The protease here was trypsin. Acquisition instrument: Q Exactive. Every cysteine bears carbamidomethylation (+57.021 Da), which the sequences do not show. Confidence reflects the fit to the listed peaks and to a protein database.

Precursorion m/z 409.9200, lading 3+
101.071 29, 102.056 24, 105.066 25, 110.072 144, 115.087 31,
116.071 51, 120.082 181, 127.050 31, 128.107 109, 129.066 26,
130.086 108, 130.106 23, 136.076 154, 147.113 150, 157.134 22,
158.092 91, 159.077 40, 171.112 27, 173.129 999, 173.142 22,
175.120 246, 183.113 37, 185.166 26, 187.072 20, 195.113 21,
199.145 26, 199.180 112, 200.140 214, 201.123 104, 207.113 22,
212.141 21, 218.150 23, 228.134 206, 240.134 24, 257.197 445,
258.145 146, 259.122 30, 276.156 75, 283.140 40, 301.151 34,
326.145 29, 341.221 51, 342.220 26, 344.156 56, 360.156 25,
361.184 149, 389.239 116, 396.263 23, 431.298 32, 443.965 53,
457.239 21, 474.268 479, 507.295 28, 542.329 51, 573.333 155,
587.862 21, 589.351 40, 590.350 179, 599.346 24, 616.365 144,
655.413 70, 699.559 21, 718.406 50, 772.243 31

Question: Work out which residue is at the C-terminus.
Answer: R, arginine.

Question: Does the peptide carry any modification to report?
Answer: No, none to report.

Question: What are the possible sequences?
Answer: KLATQLVLGER [confident]

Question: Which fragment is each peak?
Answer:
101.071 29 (Q immonium), 102.056 24 (E immonium), 105.066 25 (unassigned), 110.072 144 (unassigned), 115.087 31 (unassigned),
116.071 51 (unassigned), 120.082 181 (unassigned), 127.050 31 (unassigned), 128.107 109 (unassigned), 129.066 26 (unassigned),
130.086 108 (unassigned), 130.106 23 (unassigned), 136.076 154 (unassigned), 147.113 150 (unassigned), 157.134 22 (unassigned),
158.092 91 (y1-17), 159.077 40 (unassigned), 171.112 27 (unassigned), 173.129 999 (unassigned), 173.142 22 (unassigned),
175.120 246 (y1), 183.113 37 (unassigned), 185.166 26 (unassigned), 187.072 20 (unassigned), 195.113 21 (unassigned),
199.145 26 (unassigned), 199.180 112 (unassigned), 200.140 214 (unassigned), 201.123 104 (unassigned), 207.113 22 (unassigned),
212.141 21 (unassigned), 218.150 23 (unassigned), 228.134 206 (unassigned), 240.134 24 (unassigned), 257.197 445 (unassigned),
258.145 146 (unassigned), 259.122 30 (unassigned), 276.156 75 (unassigned), 283.140 40 (int. ATQ-18), 301.151 34 (int. ATQ),
326.145 29 (unassigned), 341.221 51 (int. QLV), 342.220 26 (unassigned), 344.156 56 (y3-17), 360.156 25 (unassigned),
361.184 149 (y3), 389.239 116 (unassigned), 396.263 23 (b4-18), 431.298 32 (unassigned), 443.965 53 (unassigned),
457.239 21 (y4-17), 474.268 479 (y4), 507.295 28 (unassigned), 542.329 51 (b5), 573.333 155 (y5),
587.862 21 (unassigned), 589.351 40 (unassigned), 590.350 179 (unassigned), 599.346 24 (unassigned), 616.365 144 (unassigned),
655.413 70 (b6), 699.559 21 (unassigned), 718.406 50 (unassigned), 772.243 31 (unassigned)

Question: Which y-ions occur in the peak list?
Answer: y1, y3, y4 and y5.